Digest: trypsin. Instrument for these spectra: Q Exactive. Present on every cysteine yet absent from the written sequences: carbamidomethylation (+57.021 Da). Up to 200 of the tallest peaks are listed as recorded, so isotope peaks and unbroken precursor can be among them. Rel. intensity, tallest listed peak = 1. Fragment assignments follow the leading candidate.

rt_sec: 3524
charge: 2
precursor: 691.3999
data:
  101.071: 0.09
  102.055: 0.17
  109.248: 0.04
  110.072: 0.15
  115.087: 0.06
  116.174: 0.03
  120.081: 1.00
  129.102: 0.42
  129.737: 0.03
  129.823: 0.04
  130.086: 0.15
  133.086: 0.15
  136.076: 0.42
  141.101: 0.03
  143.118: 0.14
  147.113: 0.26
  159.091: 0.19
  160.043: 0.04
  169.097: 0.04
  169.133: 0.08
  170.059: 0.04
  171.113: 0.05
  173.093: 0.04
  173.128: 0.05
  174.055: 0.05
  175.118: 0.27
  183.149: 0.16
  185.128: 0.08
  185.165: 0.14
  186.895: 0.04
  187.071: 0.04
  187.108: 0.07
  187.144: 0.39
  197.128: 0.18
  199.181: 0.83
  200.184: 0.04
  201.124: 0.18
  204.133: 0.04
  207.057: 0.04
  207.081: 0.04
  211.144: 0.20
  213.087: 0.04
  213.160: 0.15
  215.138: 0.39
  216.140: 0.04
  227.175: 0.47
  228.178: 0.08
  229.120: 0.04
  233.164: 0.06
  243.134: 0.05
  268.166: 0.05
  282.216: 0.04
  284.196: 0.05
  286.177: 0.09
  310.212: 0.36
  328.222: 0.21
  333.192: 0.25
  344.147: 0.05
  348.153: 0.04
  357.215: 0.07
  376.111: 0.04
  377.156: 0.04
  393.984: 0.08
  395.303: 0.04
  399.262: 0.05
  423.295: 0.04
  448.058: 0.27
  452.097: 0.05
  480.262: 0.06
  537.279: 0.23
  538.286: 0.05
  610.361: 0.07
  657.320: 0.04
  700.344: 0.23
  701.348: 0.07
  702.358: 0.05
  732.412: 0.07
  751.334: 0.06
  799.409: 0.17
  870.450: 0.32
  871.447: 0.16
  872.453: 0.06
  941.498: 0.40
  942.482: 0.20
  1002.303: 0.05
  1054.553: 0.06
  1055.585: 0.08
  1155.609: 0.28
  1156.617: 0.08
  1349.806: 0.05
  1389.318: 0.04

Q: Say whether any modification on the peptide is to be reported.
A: None.

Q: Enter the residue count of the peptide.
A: Residue count: 12.

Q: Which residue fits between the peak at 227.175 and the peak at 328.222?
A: The peaks are 101.047 apart, matching threonine (T) with residue mass 101.048.

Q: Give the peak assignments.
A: y(1) +K = 147.113, y(2) +W = 333.192, y(3) +F = 480.262, y(4) +G = 537.279, y(5) +Y = 700.344, y(6) +V = 799.409, y(7) +A = 870.450, y(8) +A = 941.498, y(9) +L = 1054.553, y(10) +T = 1155.609, b(2) +LL = 227.175, b(3) +T = 328.222, y(1)-H2O = 129.102, y(1)-NH3 = 130.086, b(3)-H2O = 310.212, b(4)-H2O = 423.295, a(2) = 199.181, int AV-CO = 143.118, int AV = 171.113, int LA = 185.128, int LT-CO = 187.144, int LT-H2O = 197.128, int LT = 215.138, int TLA-H2O = 268.166, int TLA = 286.177, int TLAA = 357.215, int LTLA = 399.262, F immonium = 120.081, Y immonium = 136.076, W immonium = 159.091, a(2) M+1 = 200.184, int LT M+1 = 216.140, b(2) M+1 = 228.178, y(4) M+1 = 538.286, y(5) M+1 = 701.348, y(5) M+2 = 702.358, y(7) M+1 = 871.447, y(7) M+2 = 872.453, y(10) M+1 = 1156.617

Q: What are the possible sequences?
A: LLTLAAVYGFWK
Conf.: confident
Also possible: none found

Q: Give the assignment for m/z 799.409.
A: The ion y(6) accounts for m/z 799.409: the last 6 residues (VYGFWK), charge 1+.

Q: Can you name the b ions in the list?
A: b2 and b3.